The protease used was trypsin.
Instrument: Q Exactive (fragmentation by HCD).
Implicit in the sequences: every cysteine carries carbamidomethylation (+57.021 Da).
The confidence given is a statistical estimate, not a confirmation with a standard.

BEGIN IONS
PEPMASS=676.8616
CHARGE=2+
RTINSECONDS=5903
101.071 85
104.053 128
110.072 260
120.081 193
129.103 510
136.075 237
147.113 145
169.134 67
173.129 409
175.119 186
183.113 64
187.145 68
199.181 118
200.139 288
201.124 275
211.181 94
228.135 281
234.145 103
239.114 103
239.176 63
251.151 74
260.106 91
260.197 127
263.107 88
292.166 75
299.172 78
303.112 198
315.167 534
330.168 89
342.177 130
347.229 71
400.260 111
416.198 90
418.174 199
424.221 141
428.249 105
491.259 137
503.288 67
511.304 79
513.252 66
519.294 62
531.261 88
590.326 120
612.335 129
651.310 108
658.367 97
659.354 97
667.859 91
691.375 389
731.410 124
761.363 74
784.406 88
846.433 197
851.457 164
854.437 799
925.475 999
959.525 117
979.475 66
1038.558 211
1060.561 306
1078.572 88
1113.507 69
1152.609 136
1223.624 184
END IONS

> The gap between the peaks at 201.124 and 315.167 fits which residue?
A difference of 114.043 is observed; it matches asparagine (N), residue mass 114.043.

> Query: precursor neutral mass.
A neutral mass of 1351.709 Da follows from (m/z − 1.00728) × 2.

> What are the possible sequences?
SLNIAYTVSTQR, firm

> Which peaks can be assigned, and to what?
925.475: y8, 854.437: y7, 315.167: b3, 173.129: a2, 691.375: y6, 200.139: internal-LN-CO, 228.135: internal-LN, 201.124: b2, 136.075: imm(Y), 1038.558: y9, 175.119: y1, 491.259: y4, 1152.609: y10, 590.326: y5, 428.249: b4, 667.859: prec-H2O(2+), 101.071: imm(Q), 299.172: internal-NIA, 183.113: b2-H2O

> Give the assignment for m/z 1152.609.
The signal at m/z 1152.609 is annotated y10: the last 10 residues (NIAYTVSTQR), charge 1+.